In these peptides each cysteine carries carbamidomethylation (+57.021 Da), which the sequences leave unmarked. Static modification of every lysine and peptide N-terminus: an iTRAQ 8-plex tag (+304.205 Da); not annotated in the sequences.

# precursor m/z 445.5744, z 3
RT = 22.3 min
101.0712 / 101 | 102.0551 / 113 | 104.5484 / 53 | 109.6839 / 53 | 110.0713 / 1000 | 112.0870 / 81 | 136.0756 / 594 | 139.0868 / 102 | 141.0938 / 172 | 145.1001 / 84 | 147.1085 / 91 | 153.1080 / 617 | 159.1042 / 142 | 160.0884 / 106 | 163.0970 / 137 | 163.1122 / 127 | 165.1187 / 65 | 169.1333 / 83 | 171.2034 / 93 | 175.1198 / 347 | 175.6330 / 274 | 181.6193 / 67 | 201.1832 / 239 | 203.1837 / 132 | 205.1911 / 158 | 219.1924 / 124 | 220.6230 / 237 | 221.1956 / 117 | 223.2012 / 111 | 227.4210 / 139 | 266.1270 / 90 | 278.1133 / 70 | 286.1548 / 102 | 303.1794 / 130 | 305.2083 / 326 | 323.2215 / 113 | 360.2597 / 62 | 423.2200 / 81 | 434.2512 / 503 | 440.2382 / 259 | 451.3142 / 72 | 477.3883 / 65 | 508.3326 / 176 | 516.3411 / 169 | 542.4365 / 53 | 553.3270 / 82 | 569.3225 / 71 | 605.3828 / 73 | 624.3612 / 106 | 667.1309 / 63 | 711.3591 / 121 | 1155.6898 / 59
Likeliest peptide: EYNALHQR (secure)
Mods: only the fixed ones; Bonds covered: 5 of 7; Observed mass: 1333.701 Da
Ion assignments: 175.12 is y1; 303.18 is y2; 440.24 is y3; 220.62 is y3++; 553.33 is y4; 624.36 is y5; 711.36 is b3; 286.15 is y2-NH3; 569.32 is a2; 266.13 is internal HQ; 278.11 is internal YN; 101.07 is immonium Q; 102.06 is immonium E; 110.07 is immonium H; 112.09 is immonium R-NH3; 136.08 is immonium Y

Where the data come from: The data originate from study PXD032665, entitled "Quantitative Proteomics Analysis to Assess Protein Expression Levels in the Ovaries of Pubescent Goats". The biological source of the sample is Capra hircus. Sample conditions: strain: Anhui white goat; material: ovary; itraq mix: prepubertal and pubertal ovaries. The sample was digested using trypsin. Which instrument? Q Exactive HF.